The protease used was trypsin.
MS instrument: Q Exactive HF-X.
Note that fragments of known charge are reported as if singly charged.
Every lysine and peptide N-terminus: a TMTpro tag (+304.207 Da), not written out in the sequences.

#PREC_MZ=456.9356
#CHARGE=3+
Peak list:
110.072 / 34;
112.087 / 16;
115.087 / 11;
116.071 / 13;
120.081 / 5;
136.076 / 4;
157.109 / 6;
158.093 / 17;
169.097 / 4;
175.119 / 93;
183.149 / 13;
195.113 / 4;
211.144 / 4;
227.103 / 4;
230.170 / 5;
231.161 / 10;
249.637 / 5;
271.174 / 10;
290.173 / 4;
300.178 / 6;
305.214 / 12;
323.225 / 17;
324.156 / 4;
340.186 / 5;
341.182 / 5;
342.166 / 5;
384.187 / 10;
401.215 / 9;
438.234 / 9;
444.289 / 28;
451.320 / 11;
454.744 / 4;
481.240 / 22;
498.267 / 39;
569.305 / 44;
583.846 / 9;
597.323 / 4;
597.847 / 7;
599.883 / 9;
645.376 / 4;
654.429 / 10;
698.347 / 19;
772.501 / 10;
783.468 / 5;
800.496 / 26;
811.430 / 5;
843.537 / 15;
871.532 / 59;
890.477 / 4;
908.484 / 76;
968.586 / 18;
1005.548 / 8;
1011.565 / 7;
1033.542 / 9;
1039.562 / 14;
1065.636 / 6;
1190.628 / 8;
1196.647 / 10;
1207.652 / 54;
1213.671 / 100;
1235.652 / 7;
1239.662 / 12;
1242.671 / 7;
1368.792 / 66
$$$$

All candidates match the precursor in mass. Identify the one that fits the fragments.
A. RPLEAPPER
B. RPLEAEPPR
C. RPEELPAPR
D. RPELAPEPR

A = RPLEAPPER. Matched b and y ion counts: 15 for A, 12 for B, 6 for C and 13 for D.

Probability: 99%
Labelled peaks:
175.119	y1
908.484	y8
1368.792	parent
871.532	b5
569.305	y5
498.267	y4
800.496	b4
481.240	y4-NH3
698.347	y6
968.586	b6
158.093	y1-NH3
112.087	imm. R-NH3
843.537	a5
183.149	internal PL-CO
305.214	cleaved tag
231.161	b1^2
384.187	y3-NH3
654.429	b3-NH3
772.501	a4
271.174	b2-NH3^2
401.215	y3
597.847	b8^2
1065.636	b7
157.109	y1-H2O
783.468	b4-NH3
249.637	y4^2
811.430	y7
340.186	internal PLE
211.144	internal PL
227.103	internal PE
169.097	internal AP
324.156	internal PPE
454.744	y8^2
890.477	y8-H2O
195.113	internal PP